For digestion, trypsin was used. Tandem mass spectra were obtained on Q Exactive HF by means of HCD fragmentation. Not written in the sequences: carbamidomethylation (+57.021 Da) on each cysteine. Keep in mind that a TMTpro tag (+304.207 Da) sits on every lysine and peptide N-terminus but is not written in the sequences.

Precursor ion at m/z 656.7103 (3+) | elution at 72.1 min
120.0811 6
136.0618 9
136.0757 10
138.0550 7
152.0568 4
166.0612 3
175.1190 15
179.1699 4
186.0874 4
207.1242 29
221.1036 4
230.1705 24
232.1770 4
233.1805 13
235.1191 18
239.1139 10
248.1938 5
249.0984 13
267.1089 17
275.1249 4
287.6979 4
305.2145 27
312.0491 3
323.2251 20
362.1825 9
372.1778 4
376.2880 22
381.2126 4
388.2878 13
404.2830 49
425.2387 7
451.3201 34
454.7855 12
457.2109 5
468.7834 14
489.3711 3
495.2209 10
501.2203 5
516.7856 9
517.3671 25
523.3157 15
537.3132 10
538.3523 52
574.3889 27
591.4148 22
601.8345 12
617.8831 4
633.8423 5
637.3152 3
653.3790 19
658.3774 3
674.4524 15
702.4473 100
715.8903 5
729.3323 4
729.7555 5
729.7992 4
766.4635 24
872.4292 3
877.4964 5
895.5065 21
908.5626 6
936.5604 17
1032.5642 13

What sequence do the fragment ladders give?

The neutral mass is 1967.109 Da for the 3+ precursor at m/z 656.7103.

Beginning at water plus a proton (19.018), read the y ions from the C-terminus:
y1 451.3201: +432.3023 = K(+304.21)
y2 538.3523: +87.0322 = S
y3 653.3790: +115.0267 = D
y4 766.4635: +113.0845 = L/I
y5 895.5065: +129.0430 = E
y6 1032.5642: +137.0577 = H
MH+ - last y ion: 935.55 = an unassigned stretch

Take a proton (1.007) as the start and read the b series from the N-terminus:
b1 404.2830: +403.2757 = V with the terminal +304.21
b2 517.3671: +113.0841 = L/I
b3 574.3889: +57.0218 = G
b4 702.4473: +128.0584 = Q
b6 936.5604: +234.1131 = a gap that fits A + Y, or F + S, or H + P (order open)

Partial sequence: VLGQ(234.1131 Da)HELDSK. L = Leu or Ile.

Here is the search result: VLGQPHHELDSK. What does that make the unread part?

Gap 234.1131 -> PH (234.112)
Peptide mass: 1967.109 Da (calculated).

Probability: 0.99
What each peak is: b4 (702.4473), y2 (538.3523), b1 (404.2830), y1 (451.3201), PH-CO internal (207.1242), cleaved tag (305.2145), b3 (574.3889), b2 (517.3671), y4 (766.4635), a1 (376.2880), y5 (895.5065), y3 (653.3790), PH internal (235.1191), HE internal (267.1089), b6 (936.5604), a4 (674.4524), b6^2 (468.7834), HE-H2O internal (249.0984), y6 (1032.5642), b8^2 (601.8345), HELD internal (495.2209), b7^2 (537.3132), HE-CO internal (239.1139), y6^2 (516.7856), a6 (908.5626), b10^2 (715.8903), PHHE internal (501.2203), y5-H2O (877.4964), y8^2 (633.8423), PHHELD internal (729.3323), GQ internal (186.0874), PHH internal (372.1778), HH internal (275.1249), a2 (489.3711), b9^2 (658.3774)